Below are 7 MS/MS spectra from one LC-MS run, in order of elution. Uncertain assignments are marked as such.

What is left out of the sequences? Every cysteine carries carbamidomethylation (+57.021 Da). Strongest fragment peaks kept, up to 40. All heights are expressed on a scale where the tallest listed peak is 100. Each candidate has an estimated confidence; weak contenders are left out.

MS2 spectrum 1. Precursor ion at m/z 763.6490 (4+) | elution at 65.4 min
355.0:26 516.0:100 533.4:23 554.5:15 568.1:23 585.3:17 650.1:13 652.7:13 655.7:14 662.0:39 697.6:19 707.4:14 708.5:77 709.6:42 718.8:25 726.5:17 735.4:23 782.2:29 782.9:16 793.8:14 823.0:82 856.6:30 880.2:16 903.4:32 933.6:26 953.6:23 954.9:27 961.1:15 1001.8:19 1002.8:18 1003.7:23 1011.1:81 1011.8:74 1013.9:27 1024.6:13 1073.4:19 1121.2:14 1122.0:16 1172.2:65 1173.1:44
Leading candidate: QISQQPAGPPAQQRPPPQGGPPQPGPGPQR via the M+1 peak - toss-up, 60%; or QISQQPAGPPAQQRPPPQ[Deamidated]GGPPQPGPGPQR - long shot, 10%; or something else - long shot, 30%
Measured neutral mass: 3050.567 Da (M+1 peak)
Fragment ions (top candidate): 554.5 is y5, 708.5 is y7, 355.0 is y7++, 933.6 is y9, 516.0 is y10++, 1121.2 is y22++, 823.0 is y25+++, 585.3 is b5, 1011.1 is b20++, 1172.2 is b23++, 735.4 is b7-H2O, 709.6 is y7 isotope

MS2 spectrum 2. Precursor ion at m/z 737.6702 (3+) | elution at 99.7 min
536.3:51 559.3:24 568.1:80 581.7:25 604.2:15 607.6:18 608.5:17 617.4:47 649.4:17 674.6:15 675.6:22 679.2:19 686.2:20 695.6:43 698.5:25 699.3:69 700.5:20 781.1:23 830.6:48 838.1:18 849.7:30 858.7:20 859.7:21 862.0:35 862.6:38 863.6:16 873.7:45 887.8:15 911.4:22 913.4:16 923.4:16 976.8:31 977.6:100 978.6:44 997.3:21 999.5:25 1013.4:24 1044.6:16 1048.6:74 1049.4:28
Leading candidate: ADDYEQVKNVADYYPEYK via the M+1 peak - very likely, 85%; or something else - long shot, 15%
Modifications: none | Theoretical neutral mass: 2208.9851 Da | Species: Bos taurus | Measured neutral mass: 2209.989 Da (M+1 peak)
Fragment ions: 536.3 is y4, 699.3 is y5, 862.6 is y6, 977.6 is y7, 1048.6 is y8, 695.6 is y11++, 873.7 is y14++, 581.7 is b10++, 617.4 is b11++, 838.1 is b14++, 700.5 is y5 isotope, 863.6 is y6 isotope, 978.6 is y7 isotope, 1049.4 is y8 isotope

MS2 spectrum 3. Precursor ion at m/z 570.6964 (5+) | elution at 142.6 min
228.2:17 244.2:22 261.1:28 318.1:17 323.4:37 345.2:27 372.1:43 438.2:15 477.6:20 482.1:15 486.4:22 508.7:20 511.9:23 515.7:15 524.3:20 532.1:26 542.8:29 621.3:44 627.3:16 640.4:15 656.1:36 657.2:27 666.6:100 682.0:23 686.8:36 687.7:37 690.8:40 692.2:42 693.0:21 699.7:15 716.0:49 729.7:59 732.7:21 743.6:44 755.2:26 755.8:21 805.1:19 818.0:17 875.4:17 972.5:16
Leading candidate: QVGNKTECALLGFVSDLKQDYHAVR via the M+1 peak - likely, 75%; or QVGN[Deamidated]KTECALLGFVSDLKQDYHAVR - long shot, 10%; or something else - long shot, 15%
The extra dalton could be deamidation or an isotope peak.
Species: Bos taurus | Measured neutral mass: 2848.446 Da (M+1 peak)
Fragment ions (top candidate): 345.2 is y3, 482.1 is y4, 323.4 is y5++, 666.6 is y11++, 716.0 is y12++, 818.0 is y14++, 621.3 is y16+++, 228.2 is b2, 627.3 is y5-H2O or b12-H2O++

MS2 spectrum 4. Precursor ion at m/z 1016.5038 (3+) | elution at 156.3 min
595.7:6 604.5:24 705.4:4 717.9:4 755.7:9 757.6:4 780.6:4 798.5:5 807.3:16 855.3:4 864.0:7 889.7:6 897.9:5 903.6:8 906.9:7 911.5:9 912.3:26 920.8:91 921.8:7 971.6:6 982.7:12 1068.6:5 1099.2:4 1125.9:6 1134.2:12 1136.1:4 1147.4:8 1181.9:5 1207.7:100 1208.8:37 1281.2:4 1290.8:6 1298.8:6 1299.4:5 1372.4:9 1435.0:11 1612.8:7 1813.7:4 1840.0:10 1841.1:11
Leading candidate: HLDYLIQATNETNVNIPQMADTLFER via the M+1 peak - long shot, 25%; or HLDYLIQATNETN[Deamidated]VNIPQMADTLFER - long shot, 20%; or HLDYLIQATN[Deamidated]ETNVNIPQMADTLFER - long shot, 15%; or HLDYLIQATNETNVN[Deamidated]IPQMADTLFER - long shot, 10%; or something else - long shot, 30%
Measured neutral mass: 3046.490 Da (M+1 peak)
Fragment ions (top candidate): 780.6 is y6, 982.7 is y8, 1207.7 is y10, 604.5 is y10++, 1435.0 is y12, 717.9 is y12++, 755.7 is b6, 757.6 is b13++, 1612.8 is b14, 807.3 is b14++, 864.0 is b15++, 1840.0 is b16, 920.8 is b16++, 1134.2 is b20++, 1372.4 is b24++, 911.5 is b16-H2O++, 1208.8 is y10 isotope, 1841.1 is b16 isotope

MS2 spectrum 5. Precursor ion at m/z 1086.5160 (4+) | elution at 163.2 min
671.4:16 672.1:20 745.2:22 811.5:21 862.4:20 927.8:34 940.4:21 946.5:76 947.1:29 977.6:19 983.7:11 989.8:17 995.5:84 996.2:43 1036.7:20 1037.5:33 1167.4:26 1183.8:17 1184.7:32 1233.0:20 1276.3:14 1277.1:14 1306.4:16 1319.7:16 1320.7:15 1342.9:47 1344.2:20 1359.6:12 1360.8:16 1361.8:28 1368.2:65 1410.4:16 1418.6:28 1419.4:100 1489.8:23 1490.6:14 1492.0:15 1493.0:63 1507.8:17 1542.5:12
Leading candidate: QIADFMASTSHAVFPTSSMNFSMMTPINDLHTADSLNLAK via the M+1 peak - long shot, 30%; or Q[Deamidated]IADFMASTSHAVFPTSSMNFSMMTPINDLHTADSLNLAK - long shot, 25%; or QIADFMASTSHAVFPTSSMN[Deamidated]FSMMTPINDLHTADSLNLAK - long shot, 10%; or QIADFMASTSHAVFPTSSMNFSMMTPINDLHTADSLN[Deamidated]LAK - long shot, 5%; or something else - long shot, 30%
Measured neutral mass: 4342.035 Da (M+1 peak)
Fragment ions (top candidate): 811.5 is y15++, 927.8 is y17++, 1036.7 is y19++, 1167.4 is y21++, 1233.0 is y22++, 1276.3 is y23++, 1319.7 is y24++, 1418.6 is y26++, 946.5 is y26+++, 995.5 is y27+++, 1344.2 is y37+++, 1359.6 is b13, 1507.8 is y14-NH3

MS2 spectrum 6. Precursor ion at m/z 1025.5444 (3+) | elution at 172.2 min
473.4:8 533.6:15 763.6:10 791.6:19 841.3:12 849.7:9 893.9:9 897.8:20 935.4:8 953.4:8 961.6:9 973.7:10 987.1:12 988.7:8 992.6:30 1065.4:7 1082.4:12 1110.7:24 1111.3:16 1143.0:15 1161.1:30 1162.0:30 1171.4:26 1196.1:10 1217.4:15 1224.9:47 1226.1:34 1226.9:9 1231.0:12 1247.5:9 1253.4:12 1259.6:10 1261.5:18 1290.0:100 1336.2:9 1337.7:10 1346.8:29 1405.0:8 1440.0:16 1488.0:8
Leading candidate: VPADLGAETGLQ[Deamidated]QLVGALCDLPRPEGLQR - long shot, 30%; or VPADLGAETGLQQLVGALCDLPRPEGLQ[Deamidated]R - long shot, 25%; or VPADLGAETGLQQ[Deamidated]LVGALCDLPRPEGLQR - long shot, 20%; or something else - long shot, 25%
The peaks do not settle the modification site.
Measured neutral mass: 3073.611 Da
Fragment ions (top candidate): 473.4 is y4, 1065.4 is y9, 533.6 is y9++, 791.6 is y14++, 841.3 is y15++, 897.8 is y16++, 961.6 is y17++, 1082.4 is y19++, 1111.3 is y20++, 1162.0 is y21++, 1261.5 is y23++, 1290.0 is y24++, 1346.8 is y25++, 1440.0 is y27++, 992.6 is y28+++, 1110.7 is b22++, 953.4 is y17-NH3++, 1217.4 is y22-H2O++, 1337.7 is y25-H2O++

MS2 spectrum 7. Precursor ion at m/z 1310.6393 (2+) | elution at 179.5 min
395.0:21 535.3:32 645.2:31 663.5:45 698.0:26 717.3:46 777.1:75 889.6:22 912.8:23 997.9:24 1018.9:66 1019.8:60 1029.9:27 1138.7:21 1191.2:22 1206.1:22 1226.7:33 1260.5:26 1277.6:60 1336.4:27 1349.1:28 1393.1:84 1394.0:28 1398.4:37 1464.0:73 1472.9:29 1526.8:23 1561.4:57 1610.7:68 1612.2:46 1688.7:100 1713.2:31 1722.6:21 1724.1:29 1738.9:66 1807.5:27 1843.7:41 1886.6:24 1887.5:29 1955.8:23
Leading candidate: SCFQPLFQFADMQEIIQNFVR via the M+2 peak - near certain, 99%
Modifications: only the fixed ones | Theoretical neutral mass: 2617.2458 Da | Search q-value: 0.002 | Species: Bos taurus | Measured neutral mass: 2619.264 Da (M+2 peak)
Fragment ions: 535.3 is y4, 663.5 is y5, 889.6 is y7, 1018.9 is y8, 1277.6 is y10, 1393.1 is y11, 1464.0 is y12, 1610.7 is y13, 1738.9 is y14, 395.0 is b3, 1226.7 is b10, 1472.9 is b12, 1955.8 is b16, 1138.7 is b9-NH3, 1394.0 is y11 isotope

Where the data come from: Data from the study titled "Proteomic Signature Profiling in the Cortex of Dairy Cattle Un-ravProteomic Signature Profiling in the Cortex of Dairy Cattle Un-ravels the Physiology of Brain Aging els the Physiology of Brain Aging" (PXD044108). Origin (species): Bos taurus. Recorded for this sample: material: brain cortex; health: healthy; treatment: adult (7-12 years). Cleaved with trypsin. The fragmentation method was CID, and the measurements were made on LTQ Orbitrap. Fragment tolerance: 0.5 m/z.